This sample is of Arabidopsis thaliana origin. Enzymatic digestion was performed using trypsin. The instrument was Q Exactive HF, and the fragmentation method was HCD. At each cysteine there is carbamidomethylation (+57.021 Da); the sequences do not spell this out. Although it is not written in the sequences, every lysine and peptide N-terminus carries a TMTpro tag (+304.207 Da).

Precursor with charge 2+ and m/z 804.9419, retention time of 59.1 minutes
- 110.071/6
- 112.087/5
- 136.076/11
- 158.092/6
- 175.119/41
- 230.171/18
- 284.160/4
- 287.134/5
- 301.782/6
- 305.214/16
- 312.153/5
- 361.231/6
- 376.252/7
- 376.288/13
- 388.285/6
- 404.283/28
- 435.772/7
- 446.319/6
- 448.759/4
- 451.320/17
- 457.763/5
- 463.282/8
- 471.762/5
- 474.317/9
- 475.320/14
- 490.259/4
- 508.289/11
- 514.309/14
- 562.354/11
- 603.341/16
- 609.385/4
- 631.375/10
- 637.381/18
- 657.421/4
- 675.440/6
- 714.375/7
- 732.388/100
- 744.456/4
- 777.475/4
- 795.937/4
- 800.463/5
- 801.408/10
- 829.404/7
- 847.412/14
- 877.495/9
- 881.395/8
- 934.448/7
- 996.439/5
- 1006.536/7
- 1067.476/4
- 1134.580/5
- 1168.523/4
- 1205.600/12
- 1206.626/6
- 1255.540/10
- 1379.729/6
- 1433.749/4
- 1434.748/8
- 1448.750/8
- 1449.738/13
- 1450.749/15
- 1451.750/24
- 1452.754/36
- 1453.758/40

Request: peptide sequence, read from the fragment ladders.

Precursor m/z = 804.9419, charge = 2+, neutral mass = 1607.869 Da.

y ladder, starting at 19.018 for water plus a proton, read from the C-terminus:
y1 175.119: +156.101 = R
y? 490.259: +315.140 = a gap that fits E + W (order open)
y? 603.341: +113.082 = L/I
y? 732.388: +129.047 = E
y? 847.412: +115.024 = tentatively D
y? 934.448: +87.036 = S
y? 1205.600: +271.152 = a gap (residues unknown)
MH+ minus the last y ion: 403.28 = V with the terminal +304.21

The b ions, taken from the N-terminus, build up from a proton (1.007):
b1 404.283: +403.276 = V with the terminal +304.21
b2 475.320: +71.037 = A
b3 562.354: +87.034 = S
b4 675.440: +113.086 = L/I
b6 877.495: +202.055 = a gap that fits D + S (order open)
b7 1006.536: +129.041 = E
b? 1434.748: +428.212 = a gap (residues unknown)
Remaining mass between the last b ion and MH+ - H2O: 156.12 = R

What the steps support is VASLS<115.024>EL<315.140>R; they leave the rest open. Leu and Ile weigh the same, so both are written L.

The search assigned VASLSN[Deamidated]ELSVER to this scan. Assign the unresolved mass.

- N[Deamidated]: calculated 115.027, observed 115.024
- SVE: calculated 315.143, observed 315.140
Whole peptide: calculated 1607.869 Da, measured 1607.869.

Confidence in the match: 99%
Peak assignments: 112.087 (immonium R-NH3), 158.092 (y1-NH3), 175.119 (y1), 287.134 (y2-NH3), 305.214 (intact tag), 376.288 (a1), 404.283 (b1), 475.320 (b2), 490.259 (y4), 562.354 (b3), 603.341 (y5), 657.421 (b4-H2O), 675.440 (b4), 714.375 (y6-H2O), 732.388 (y6), 744.456 (b5-H2O), 795.937 (p-H2O 2+), 829.404 (y7-H2O), 847.412 (y7), 877.495 (b6), 934.448 (y8), 1006.536 (b7), 1205.600 (y11), 1434.748 (b11)